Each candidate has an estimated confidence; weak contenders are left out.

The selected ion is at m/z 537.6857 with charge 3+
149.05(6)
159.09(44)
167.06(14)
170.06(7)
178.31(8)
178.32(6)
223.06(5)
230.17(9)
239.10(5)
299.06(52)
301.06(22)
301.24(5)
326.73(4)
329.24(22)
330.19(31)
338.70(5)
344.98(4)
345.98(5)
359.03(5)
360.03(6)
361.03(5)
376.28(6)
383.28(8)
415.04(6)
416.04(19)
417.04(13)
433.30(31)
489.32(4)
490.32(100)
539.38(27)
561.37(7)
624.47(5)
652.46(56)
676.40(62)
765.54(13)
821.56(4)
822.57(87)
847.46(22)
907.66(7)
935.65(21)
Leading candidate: [+229.1629]-VPLILGIWGGK[+229.1629] 0.99
PTMs: a TMT 6/10/11-plex tag on the N-terminus and a TMT 6/10/11-plex tag on K11 | Calculated monoisotopic mass: 1610.0325 Da | Error: +1.7 ppm | Matched intensity: 69%
Interpreted peaks: {"490.32": "y3", "822.57": "b6", "676.40": "y4", "652.46": "b4", "159.09": "Imm-W", "330.19": "y4-NH3^2", "433.30": "y2", "539.38": "b3", "329.24": "b1", "935.65": "b7", "765.54": "b5", "230.17": "whole tag", "907.66": "a7", "376.28": "y1", "624.47": "a4", "301.24": "a1", "338.70": "y4^2"}

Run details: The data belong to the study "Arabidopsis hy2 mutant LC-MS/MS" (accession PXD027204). The sample was sourced from Arabidopsis thaliana. Conditions of this sample: strain: Col-4; material: seedlings; genotype: wild type; medium: half-strength Murashige and Skoog, 1% sucrose, agar; fraction: 5. Protein digestion was performed with trypsin. MS2 spectra: HCD, acquired on Orbitrap Fusion Lumos.